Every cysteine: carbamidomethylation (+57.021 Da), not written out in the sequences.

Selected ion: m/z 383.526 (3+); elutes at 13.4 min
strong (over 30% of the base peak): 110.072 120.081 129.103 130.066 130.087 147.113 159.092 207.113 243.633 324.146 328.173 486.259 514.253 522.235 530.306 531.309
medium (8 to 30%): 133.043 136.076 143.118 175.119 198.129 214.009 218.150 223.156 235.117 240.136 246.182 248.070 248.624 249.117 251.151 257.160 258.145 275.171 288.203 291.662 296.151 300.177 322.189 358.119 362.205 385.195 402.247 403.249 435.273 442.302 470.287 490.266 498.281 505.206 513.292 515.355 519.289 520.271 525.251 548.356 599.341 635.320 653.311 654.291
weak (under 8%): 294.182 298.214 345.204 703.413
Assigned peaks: 514.253 b4 | 522.235 y4 | 486.259 a4 | 129.103 y1-H2O | 147.113 y1 | 130.087 y1-NH3 | 328.173 b3 | 159.092 immonium W | 362.205 y3 | 258.145 y2-NH3 | 249.117 b4-NH3^2 | 635.320 y5 | 133.043 immonium C(cam) | 300.177 a3 | 505.206 y4-NH3 | 257.160 y2-H2O | 275.171 y2 | 248.624 b4-H2O^2
Likeliest peptide: RGNWLCSQK
Match probability: 99%
Next best: none
Calculated monoisotopic mass: 1147.5557 Da | Backbone bonds with an ion: 6 of 8 | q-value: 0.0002 | Protein match: Mucin-5B (muc2.1, A0AC58IXE6) | Residues: 848-856 | Species: Danio rerio | Precursor neutral mass: 1147.556 Da
Further peaks fit a co-eluting peptide: HLAILAK (2+, m/z 383.25): 218.150 y2 | 251.151 b2 | 322.189 b3 | 435.273 b4 | 515.355 y5 | 548.356 b5

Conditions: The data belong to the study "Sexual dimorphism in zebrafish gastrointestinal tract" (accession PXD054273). The sample was prepared from Danio rerio. Experimental condition: material: gastrointestinal tract. The protease here was trypsin. Precursors were fragmented using HCD; instrument: Q Exactive HF.